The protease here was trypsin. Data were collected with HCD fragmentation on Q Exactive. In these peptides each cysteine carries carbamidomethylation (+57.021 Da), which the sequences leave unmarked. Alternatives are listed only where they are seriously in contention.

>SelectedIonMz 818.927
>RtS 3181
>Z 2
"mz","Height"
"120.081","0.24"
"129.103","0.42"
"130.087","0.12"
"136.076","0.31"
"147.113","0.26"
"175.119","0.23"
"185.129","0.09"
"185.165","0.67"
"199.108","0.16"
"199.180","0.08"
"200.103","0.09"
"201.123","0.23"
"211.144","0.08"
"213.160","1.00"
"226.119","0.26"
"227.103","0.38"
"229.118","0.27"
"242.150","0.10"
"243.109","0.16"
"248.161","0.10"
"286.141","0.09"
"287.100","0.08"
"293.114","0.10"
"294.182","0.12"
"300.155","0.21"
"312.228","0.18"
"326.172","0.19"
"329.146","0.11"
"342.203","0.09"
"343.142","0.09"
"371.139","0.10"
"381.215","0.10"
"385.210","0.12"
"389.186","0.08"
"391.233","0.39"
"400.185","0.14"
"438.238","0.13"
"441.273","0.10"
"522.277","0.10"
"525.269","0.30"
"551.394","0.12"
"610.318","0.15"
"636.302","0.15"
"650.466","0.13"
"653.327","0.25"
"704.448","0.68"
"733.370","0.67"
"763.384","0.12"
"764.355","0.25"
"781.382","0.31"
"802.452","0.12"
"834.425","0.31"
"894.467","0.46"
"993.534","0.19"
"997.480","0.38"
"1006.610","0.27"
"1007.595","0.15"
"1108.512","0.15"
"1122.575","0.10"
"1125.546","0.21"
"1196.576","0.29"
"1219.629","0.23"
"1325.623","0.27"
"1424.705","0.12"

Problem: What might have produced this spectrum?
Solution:
1) VLVEAQYTPNMPFK (prob. 99%)

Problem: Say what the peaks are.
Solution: 213.160 is b2, 733.370 is y6, 185.165 is a2, 129.103 is y1-H2O, 391.233 is y3, 997.480 is y8, 834.425 is y7, 136.076 is imm Y, 1196.576 is y10, 229.118 is VE internal, 1325.623 is y11, 147.113 is y1, 120.081 is imm F, 201.123 is VE-CO internal, 300.155 is VEA internal, 1125.546 is y9, 312.228 is b3, 199.108 is TP internal, 1108.512 is y9-NH3, 1424.705 is y12, 130.087 is y1-NH3, 294.182 is y2, 329.146 is EAQ internal, 441.273 is b4, 522.277 is y4, 343.142 is PNM internal, 342.203 is LVE internal, 200.103 is AQ internal

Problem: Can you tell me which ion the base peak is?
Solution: m/z 213.160 is identified as b2, representing the first 2 residues (VL), charge 1+.

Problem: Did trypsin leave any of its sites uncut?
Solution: The peptide contains none.